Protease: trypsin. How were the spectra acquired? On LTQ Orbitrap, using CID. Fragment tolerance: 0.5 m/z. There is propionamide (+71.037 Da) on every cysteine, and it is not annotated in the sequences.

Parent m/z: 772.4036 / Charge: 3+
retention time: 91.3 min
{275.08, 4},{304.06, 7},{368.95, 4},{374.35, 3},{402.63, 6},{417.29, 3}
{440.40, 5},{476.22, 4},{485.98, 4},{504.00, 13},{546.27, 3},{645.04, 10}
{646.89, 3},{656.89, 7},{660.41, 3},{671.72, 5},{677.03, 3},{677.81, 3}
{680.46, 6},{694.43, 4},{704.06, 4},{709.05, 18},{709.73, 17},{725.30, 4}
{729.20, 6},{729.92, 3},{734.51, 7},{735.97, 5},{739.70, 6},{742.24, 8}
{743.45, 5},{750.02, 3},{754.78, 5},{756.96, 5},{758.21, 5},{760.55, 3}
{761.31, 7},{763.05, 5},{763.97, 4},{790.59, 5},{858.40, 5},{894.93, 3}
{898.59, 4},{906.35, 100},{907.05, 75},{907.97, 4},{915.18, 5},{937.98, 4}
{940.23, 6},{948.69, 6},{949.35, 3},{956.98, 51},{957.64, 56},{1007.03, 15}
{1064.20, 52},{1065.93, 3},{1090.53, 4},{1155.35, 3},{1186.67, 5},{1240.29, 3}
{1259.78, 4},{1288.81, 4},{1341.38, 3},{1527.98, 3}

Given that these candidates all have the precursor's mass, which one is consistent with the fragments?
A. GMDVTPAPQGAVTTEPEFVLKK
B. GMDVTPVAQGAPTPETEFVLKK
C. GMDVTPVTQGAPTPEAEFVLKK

Option B, GMDVTPVAQGAPTPETEFVLKK. Matching b and y ions: 12 for A, 15 for B and 11 for C.

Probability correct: 99%
Peak assignments:
| m/z | ion |
|---|---|
| 906.35 | y17++ |
| 1064.20 | y20++ |
| 956.98 | y18++ |
| 709.05 | y13++ |
| 709.73 | y20+++ |
| 1007.03 | y19++ |
| 504.00 | b5+ |
| 645.04 | y11++ |
| 304.06 | b3+ |
| 680.46 | y12++ |
| 1288.81 | y11+ |
| 1090.53 | y9+ |
| 275.08 | y2+ |